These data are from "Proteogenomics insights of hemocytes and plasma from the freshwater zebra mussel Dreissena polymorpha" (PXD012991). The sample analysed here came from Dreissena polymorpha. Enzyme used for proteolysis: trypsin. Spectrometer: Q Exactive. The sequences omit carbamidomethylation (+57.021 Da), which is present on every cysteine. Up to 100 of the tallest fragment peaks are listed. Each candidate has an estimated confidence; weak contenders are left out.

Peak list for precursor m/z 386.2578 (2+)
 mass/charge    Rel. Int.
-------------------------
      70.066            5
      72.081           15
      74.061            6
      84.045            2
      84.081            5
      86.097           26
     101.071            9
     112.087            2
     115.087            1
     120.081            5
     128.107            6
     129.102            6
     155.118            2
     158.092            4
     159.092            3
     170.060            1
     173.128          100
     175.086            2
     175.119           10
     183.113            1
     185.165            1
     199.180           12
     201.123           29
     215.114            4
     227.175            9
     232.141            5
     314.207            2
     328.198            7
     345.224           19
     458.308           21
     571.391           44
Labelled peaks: 175.119 y1, 232.141 y2, 345.224 y3, 458.308 y4, 571.391 y5, 201.123 b2, 314.207 b3, 158.092 y1-NH3, 215.114 y2-NH3, 328.198 y3-NH3, 183.113 b2-H2O, 74.061 a1, 173.128 a2, 199.180 int LI-CO, 227.175 int LI, 72.081 Imm-V, 86.097 Imm-L/I, 112.087 Imm-R-NH3
Top hit: TVLILGR
ID confidence: 95%
Theoretical neutral mass: 770.5014 Da; Precursor error: -0.5 ppm; Matched intensity: 86%; Cleavages seen: 5 of 6; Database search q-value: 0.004; Neutral mass: 770.501 Da; Order not fixed by the main ion series: T1-V2